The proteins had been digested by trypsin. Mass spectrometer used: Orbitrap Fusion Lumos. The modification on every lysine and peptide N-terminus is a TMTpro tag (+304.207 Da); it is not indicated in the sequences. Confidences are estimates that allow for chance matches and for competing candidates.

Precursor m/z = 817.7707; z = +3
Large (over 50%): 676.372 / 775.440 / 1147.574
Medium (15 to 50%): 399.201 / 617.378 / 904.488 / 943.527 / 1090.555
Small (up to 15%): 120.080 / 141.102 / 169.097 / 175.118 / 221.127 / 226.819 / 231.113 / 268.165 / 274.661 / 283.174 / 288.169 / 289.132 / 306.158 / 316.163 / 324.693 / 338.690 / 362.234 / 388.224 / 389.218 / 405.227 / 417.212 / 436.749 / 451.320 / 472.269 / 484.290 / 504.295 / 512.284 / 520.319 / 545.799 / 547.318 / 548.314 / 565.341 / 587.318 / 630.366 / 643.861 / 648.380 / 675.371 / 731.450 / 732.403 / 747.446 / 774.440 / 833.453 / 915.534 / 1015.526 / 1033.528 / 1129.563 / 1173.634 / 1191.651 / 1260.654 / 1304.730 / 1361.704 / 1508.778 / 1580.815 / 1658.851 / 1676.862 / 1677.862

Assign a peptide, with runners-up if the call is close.
GWQVPAFTLGGEATDIVVMR
Confidence in the match: confident, 99%
Next best: -

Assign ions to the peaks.
F immonium at 120.080; PA-CO internal at 141.102; PA internal at 169.097; y1 at 175.118; VM internal at 231.113; VPA internal at 268.165; y2-NH3 at 289.132; y2 at 306.158; PAF internal at 316.163; b1 at 362.234; y3 at 405.227; PAFT internal at 417.212; y4 at 504.295; a2 at 520.319; b2 at 548.314; PAFTLG internal at 587.318; y5 at 617.378; a3 at 648.380; b3 at 676.372; y6 at 732.403; a4 at 747.446; b4 at 775.440; y7 at 833.453; y8 at 904.488; a6 at 915.534; b6 at 943.527; y9-H2O at 1015.526; y9 at 1033.528; y10 at 1090.555; y11-H2O at 1129.563; y11 at 1147.574; b8-H2O at 1173.634; b8 at 1191.651; y12 at 1260.654; b9 at 1304.730; y13 at 1361.704; y14 at 1508.778; y16-H2O at 1658.851; y16 at 1676.862; y16 isotope at 1677.862

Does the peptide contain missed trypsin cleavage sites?
Missed cleavages: none.